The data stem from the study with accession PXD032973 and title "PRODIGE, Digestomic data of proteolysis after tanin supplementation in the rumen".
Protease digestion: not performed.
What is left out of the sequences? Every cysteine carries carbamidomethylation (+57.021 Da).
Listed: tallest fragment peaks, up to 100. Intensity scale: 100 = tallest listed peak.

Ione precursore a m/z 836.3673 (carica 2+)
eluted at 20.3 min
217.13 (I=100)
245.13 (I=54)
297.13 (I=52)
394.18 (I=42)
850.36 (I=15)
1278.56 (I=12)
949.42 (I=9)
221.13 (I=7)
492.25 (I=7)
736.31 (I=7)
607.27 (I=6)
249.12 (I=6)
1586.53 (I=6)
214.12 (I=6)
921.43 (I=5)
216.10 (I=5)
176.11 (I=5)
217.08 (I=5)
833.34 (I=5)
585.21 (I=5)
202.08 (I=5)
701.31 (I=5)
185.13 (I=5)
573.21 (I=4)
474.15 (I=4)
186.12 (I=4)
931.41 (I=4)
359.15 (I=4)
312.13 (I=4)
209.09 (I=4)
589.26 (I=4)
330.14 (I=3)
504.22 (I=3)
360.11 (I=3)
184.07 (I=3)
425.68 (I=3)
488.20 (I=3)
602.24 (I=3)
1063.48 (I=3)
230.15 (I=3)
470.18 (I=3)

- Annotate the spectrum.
  297.13	y2 +FM
394.18	y3 +P
249.12	b2 +FT
492.25	b4 +KD
607.27	b5 +D
736.31	b6 +E
850.36	b7 +N
425.68	b7++
949.42	b8 +V
1278.56	b11 +NSQ
589.26	b5-H2O
833.34	b7-NH3
931.41	b8-H2O
221.13	a2
921.43	a8
184.07	internal NS-H2O
186.12	internal NV-CO
202.08	internal NS
214.12	internal NV
216.10	internal SQ
217.13	internal PF-CO
230.15	internal TK
245.13	internal PF
312.13	internal NSQ-H2O
330.14	internal NSQ
360.11	internal DDE
474.15	internal DDEN
488.20	internal KDDE

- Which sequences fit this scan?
  FTKDDENVNSQPFM 0.99

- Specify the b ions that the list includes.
  b2, b4, b5, b6, b7, b8 and b11.

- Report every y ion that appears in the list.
  y2 and y3.